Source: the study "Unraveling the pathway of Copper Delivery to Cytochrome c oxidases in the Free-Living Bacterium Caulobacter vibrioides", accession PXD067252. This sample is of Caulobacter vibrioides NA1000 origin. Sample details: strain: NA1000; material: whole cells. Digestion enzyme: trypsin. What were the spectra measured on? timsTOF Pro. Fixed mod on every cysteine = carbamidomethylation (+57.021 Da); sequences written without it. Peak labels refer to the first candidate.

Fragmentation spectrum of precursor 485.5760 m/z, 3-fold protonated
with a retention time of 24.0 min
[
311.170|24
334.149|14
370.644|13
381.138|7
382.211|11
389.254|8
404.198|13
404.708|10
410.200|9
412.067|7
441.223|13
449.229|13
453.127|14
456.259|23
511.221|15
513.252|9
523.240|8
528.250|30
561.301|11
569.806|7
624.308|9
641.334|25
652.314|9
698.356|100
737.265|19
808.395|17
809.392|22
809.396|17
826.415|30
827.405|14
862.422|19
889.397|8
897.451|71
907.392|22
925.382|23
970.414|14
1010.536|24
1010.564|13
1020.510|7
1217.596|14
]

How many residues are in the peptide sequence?
Its length is 13 residues.

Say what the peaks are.
441.223 (y3), 528.250 (y4), 641.334 (y5), 698.356 (y6), 826.415 (y7), 897.451 (y8), 449.229 (y8++), 1010.536 (y9), 569.806 (y10++), 511.221 (y4-NH3), 624.308 (y5-NH3), 809.392 (y7-NH3), 404.708 (y7-H2O++)

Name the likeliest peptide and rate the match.
MANQLAQGLSHER
Posterior probability: 99%

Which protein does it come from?
Polar localization protein TipN (tipN, A0A0H3C899), residues 284 to 296.